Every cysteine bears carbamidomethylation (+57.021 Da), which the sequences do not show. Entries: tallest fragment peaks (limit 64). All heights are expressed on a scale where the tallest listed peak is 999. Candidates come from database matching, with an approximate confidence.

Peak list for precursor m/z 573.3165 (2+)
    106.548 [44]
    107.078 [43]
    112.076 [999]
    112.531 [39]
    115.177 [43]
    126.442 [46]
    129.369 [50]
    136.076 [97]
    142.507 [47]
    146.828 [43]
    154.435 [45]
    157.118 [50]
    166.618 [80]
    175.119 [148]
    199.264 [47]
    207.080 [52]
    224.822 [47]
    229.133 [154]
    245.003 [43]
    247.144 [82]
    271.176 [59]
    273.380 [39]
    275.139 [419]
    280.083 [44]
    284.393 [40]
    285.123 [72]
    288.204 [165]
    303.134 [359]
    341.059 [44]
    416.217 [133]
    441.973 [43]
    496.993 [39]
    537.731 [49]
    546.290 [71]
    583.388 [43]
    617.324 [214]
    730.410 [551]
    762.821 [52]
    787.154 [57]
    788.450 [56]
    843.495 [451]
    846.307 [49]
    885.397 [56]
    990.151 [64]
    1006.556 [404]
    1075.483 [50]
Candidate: (+42.01)-PYILAEELR
Confidence: very strong
Modifications: acetylation on the N-terminus
Elemental formula: C53H84N12O16
Mass error: +4.9 ppm
Cleavages seen: 7 of 8
Source protein: Alpha-actinin-2 (ACTN2, P35609)
Residues: 843-851
Protein's organism: Homo sapiens
Residues the ladder does not order: none
Marked peaks:
112.076: a1
136.076: Imm-Y
175.119: y1
271.176: y2-17
275.139: a2
285.123: b2-18
288.204: y2
303.134: b2
416.217: b3
546.290: y4
617.324: y5
730.410: y6
843.495: y7
1006.556: y8

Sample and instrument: The sample under study is from Homo sapiens. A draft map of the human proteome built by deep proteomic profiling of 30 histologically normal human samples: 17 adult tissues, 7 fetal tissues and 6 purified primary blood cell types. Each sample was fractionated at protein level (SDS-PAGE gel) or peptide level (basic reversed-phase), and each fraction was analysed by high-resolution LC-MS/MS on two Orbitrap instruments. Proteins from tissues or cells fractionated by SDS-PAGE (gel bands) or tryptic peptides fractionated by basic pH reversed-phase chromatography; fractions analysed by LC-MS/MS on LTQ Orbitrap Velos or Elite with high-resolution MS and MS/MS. Proteolysis was carried out with trypsin. Method used for fragmentation: HCD.